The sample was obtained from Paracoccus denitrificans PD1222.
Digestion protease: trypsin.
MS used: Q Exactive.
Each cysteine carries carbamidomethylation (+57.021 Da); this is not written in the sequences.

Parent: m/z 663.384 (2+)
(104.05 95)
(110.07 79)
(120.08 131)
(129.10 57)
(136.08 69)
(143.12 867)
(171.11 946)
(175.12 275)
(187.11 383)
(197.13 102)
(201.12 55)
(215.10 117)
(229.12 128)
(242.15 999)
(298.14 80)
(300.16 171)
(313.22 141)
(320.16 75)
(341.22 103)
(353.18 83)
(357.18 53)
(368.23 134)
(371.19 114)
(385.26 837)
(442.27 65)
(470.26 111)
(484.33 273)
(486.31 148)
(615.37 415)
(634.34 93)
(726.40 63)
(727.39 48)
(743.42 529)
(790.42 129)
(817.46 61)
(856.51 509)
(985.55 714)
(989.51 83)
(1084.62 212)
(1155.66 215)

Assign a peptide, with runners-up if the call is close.
GIAVELQMVPLR, almost certain, 99%

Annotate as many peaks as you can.
b3: 242.15
b2: 171.11
a2: 143.12
y3: 385.26
y8: 985.55
y6: 743.42
y7: 856.51
y5: 615.37
y1: 175.12
y4: 484.33
y10: 1155.66
y9: 1084.62
internal AVE: 300.16
a4: 313.22
y3-NH3: 368.23
internal VE: 229.12
internal ELQ: 371.19
b5: 470.26
b4: 341.22
internal VP: 197.13
imm. M: 104.05
internal ELQ-H2O: 353.18
a5: 442.27
y6-NH3: 726.40
internal VE-CO: 201.12